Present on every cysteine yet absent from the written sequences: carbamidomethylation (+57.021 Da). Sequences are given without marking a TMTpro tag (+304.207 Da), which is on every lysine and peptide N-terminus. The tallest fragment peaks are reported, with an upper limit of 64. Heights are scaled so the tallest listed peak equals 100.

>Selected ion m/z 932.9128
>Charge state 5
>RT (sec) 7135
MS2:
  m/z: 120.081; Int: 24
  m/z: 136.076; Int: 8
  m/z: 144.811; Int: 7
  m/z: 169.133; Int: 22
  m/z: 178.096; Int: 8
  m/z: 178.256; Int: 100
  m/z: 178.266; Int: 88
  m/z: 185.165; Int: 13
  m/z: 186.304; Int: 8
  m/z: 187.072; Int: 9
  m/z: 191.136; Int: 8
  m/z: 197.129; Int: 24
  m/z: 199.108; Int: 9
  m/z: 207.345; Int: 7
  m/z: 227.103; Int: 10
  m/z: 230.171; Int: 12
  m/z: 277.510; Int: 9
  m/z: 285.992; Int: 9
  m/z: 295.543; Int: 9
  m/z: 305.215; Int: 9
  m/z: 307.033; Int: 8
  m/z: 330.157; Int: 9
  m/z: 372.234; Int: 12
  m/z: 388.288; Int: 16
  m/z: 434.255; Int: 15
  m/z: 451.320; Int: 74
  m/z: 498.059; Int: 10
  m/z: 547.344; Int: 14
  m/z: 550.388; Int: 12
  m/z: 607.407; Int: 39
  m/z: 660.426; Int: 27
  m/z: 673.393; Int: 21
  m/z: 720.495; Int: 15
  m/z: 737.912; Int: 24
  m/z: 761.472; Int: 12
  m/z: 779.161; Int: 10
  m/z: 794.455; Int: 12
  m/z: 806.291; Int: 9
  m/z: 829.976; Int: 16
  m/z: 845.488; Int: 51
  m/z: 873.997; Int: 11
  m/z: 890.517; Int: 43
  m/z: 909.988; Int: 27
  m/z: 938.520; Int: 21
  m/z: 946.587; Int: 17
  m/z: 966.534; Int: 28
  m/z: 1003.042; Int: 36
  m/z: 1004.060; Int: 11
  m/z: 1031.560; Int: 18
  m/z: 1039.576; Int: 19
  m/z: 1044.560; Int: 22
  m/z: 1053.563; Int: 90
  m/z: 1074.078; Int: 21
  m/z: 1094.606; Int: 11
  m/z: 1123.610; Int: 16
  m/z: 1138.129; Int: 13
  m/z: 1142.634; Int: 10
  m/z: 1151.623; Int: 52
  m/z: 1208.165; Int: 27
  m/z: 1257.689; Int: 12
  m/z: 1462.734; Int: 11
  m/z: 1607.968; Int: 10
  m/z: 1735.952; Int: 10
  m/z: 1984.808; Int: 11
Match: ELLTEFGYKGEETPVIVGSALCALEQRDPELGVK
Chance of being right: 0.99
Elemental formula: C190[13C]21H342N44[15N]6O64S
Calculated monoisotopic mass: 4659.5291 Da
Intensity explained: 65%
Bonds covered: 25 of 33
Taxon: Mus musculus
Neutral mass: 4659.528 Da
Order not shown by the fragments: F6-G7, Y8-K9, P14-V15, G18-A20, Q26-D28, P29-E30
Fragment matches: y1 = 451.320, y2 = 550.388, y3 = 607.407, y4 = 720.495, y6 = 946.587, y9++ = 673.393, y10++ = 737.912, y11++ = 794.455, y12++ = 829.976, y13++ = 909.988, y14++ = 966.534, y17++ = 1074.078, y18++ = 1123.610, b1 = 434.255, b2 = 547.344, b3 = 660.426, b4 = 761.472, b5 = 890.517, b7 = 1094.606, b9++ = 845.488, b10++ = 873.997, b11++ = 938.520, b12++ = 1003.042, b13++ = 1053.563, b15++ = 1151.623, b16++ = 1208.165, b13-H2O++ = 1044.560, b15-H2O++ = 1142.634, internal-PV-CO = 169.133, internal-GE = 187.072, internal-PV = 197.129, internal-TP = 199.108, internal-PE = 227.103, F immonium = 120.081, Y immonium = 136.076, tag ion = 305.215

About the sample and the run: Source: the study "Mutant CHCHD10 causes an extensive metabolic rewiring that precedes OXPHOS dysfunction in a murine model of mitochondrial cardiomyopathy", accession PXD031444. Species sampled: Mus musculus. The sample was digested using trypsin. Fragment spectra were generated by HCD and measured on Orbitrap Fusion Lumos.